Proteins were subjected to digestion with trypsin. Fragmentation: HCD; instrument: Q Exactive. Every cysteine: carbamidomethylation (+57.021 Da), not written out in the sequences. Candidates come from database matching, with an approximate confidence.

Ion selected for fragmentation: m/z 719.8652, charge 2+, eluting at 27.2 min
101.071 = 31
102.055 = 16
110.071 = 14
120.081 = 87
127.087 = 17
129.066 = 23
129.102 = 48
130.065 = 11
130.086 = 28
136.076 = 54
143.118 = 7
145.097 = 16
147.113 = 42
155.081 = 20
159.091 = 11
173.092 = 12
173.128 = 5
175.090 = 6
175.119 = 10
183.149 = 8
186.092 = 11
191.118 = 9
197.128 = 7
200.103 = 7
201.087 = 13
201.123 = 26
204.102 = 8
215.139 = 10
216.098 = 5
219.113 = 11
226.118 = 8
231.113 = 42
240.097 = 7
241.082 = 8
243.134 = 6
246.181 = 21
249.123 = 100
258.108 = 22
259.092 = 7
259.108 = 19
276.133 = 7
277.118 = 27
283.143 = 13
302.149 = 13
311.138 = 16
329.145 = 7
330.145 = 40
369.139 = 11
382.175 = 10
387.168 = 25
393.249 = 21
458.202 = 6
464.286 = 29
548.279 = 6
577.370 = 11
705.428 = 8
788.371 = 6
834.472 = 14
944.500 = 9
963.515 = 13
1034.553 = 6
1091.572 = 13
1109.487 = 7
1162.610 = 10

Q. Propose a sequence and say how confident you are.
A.
1) EFAGAEEQIAFVK (near certain, 99%)

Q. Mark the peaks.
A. {"249.123": "a2", "120.081": "immonium F", "129.102": "y1-H2O", "147.113": "y1", "330.145": "b3-H2O", "101.071": "immonium Q", "464.286": "y4", "130.086": "y1-NH3", "277.118": "b2", "387.168": "b4-H2O", "129.066": "int AG", "258.108": "int EQ", "246.181": "y2", "393.249": "y3", "259.108": "b2-H2O", "102.055": "a1", "834.472": "y7", "1091.572": "y10", "201.087": "int AE", "963.515": "y8", "173.092": "int AE-CO", "577.370": "y5", "219.113": "int FA", "1162.610": "y11", "191.118": "int FA-CO", "241.082": "int EE-H2O", "705.428": "y6", "200.103": "int AGA", "329.145": "int AGAE", "259.092": "int EE", "276.133": "int FAG", "240.097": "int EQ-H2O", "1034.553": "y9", "458.202": "b5-H2O"}